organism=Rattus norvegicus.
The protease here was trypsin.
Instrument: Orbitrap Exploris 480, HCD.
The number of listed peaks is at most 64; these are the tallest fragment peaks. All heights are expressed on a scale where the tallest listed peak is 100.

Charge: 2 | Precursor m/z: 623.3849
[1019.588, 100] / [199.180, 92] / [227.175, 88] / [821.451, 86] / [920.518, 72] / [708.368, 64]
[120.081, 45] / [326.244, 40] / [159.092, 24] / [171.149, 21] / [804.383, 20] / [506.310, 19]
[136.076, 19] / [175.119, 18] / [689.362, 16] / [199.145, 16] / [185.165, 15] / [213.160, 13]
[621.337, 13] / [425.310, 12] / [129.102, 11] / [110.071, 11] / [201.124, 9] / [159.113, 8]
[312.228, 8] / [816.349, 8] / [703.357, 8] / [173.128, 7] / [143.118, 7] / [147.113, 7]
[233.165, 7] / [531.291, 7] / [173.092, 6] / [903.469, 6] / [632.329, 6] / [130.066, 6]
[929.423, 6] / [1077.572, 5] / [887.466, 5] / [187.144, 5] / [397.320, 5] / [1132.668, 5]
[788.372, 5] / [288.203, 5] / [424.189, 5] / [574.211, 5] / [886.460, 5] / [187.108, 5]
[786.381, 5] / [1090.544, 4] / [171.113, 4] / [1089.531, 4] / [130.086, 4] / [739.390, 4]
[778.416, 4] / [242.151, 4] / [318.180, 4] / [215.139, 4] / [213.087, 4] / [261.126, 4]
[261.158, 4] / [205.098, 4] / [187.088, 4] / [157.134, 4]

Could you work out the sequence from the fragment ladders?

In neutral form, the 2+ precursor at m/z 623.3849 has a mass of 1244.755 Da.

y ladder, starting at 19.018 for water plus a proton, read from the C-terminus:
y1 175.119: +156.101 = R
y2 288.203: +113.084 = L/I
y4 506.310: +218.107 = a mass that would fit A + F
y5 621.337: +115.027 = D
y6 708.368: +87.031 = S
y7 821.451: +113.083 = L/I
y8 920.518: +99.067 = V
y9 1019.588: +99.070 = V
y10 1132.668: +113.080 = L/I
What remains between the final y ion and the whole peptide (MH+)? 113.09 = L/I

Reading the b ions from the N-terminus, with a proton (1.007) as the start:
b2 227.175: +226.168 = perhaps L/I + L/I
b3 326.244: +99.069 = V
b4 425.310: +99.066 = V

Result: LLVVLSD(218.107 Da)LR, incomplete where a mass is shown. Read L as L or I.

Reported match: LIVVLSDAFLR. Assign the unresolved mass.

AF weighs 218.106, for the gap of 218.107.
The peptide's calculated mass is 1244.749 Da.

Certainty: 0.99
Matched peaks: 120.081 [F immonium], 171.149 [int VV-CO], 173.128 [int LS-CO], 175.119 [y1], 185.165 [int IV-CO], 199.145 [int VV], 199.180 [a2], 201.124 [int LS], 213.160 [int IV], 227.175 [b2], 233.165 [int FL-CO], 261.158 [int FL], 288.203 [y2], 312.228 [int IVV], 326.244 [b3], 397.320 [a4], 425.310 [b4], 506.310 [y4], 621.337 [y5], 708.368 [y6], 821.451 [y7], 920.518 [y8], 1019.588 [y9], 1132.668 [y10]